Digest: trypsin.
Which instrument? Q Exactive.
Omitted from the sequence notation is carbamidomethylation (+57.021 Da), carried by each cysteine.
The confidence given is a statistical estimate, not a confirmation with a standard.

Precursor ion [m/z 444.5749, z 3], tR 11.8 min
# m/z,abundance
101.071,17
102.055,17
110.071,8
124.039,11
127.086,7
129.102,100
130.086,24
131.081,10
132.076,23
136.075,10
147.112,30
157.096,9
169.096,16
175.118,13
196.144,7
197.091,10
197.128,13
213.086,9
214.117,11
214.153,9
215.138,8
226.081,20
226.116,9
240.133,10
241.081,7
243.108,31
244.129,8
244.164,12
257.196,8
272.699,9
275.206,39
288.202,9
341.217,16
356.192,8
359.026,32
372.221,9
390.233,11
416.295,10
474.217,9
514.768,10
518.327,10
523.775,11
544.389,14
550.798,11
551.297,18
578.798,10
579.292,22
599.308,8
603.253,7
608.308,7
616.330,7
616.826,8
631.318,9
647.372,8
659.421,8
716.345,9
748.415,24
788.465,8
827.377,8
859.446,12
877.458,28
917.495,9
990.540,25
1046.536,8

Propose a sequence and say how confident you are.
VNQLETEKDKK, confident, 99%

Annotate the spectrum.
147.112 -> y1, 275.206 -> y2, 390.233 -> y3, 518.327 -> y4, 647.372 -> y5, 748.415 -> y6, 877.458 -> y7, 990.540 -> y8, 616.826 -> y10++, 214.117 -> b2, 129.102 -> y1-H2O, 130.086 -> y1-NH3, 257.196 -> y2-H2O, 372.221 -> y3-H2O, 859.446 -> y7-H2O, 550.798 -> y9-H2O++, 608.308 -> y10-NH3++, 197.091 -> b2-NH3, 356.192 -> internal-NQL, 474.217 -> internal-TEKD, 101.071 -> Imm-Q, 102.055 -> Imm-E

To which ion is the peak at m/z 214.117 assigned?
The peak at m/z 214.117 belongs to b2, i.e. the first 2 residues (VN), charge 1+.

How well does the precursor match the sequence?
That is an error of -4.8 ppm, since the calculated m/z is 444.5770.

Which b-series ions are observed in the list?
b2.